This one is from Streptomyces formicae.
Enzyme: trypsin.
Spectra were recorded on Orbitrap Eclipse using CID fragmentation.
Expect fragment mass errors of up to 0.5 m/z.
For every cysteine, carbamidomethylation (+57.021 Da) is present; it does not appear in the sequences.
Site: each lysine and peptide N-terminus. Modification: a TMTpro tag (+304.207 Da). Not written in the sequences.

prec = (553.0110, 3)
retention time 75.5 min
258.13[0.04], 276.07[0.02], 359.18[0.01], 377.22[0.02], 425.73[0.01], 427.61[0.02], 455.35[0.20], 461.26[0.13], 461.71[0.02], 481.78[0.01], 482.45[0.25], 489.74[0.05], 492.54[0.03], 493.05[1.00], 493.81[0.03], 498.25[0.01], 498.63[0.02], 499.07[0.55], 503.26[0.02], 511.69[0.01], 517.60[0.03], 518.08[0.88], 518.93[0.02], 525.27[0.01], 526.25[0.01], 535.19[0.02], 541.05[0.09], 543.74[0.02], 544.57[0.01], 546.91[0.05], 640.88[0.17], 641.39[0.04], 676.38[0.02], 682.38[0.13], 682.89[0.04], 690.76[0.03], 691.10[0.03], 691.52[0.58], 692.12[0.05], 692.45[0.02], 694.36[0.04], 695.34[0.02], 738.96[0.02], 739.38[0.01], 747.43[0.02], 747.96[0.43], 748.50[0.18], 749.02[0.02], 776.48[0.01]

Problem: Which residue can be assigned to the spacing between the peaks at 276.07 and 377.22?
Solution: The difference is 101.15, which corresponds to threonine (T), residue mass 101.05.

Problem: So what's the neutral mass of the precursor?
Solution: Neutral mass: 1656.011 Da; formula: (m/z − 1.00728) × 3.

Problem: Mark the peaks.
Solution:
276.07	y3
377.22	y4
694.36	y7
482.45	b3(2+)
640.88	b6(2+)
691.52	b7(2+)
747.96	b8(2+)
258.13	y3-H2O
682.38	b7-H2O(2+)
695.34	y7 isotope

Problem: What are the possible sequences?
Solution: KLLPGYTIGS
Confidence in the match: very high, 99%

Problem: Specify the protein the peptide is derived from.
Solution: Maltose/maltodextrin ABC transporter, substrate binding periplasmic protein MalE (KY5_2223, A0A291Q685), residues 422 to 431.

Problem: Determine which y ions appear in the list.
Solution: y3, y4 and y7.

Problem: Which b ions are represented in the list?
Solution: b3, b6, b7 and b8.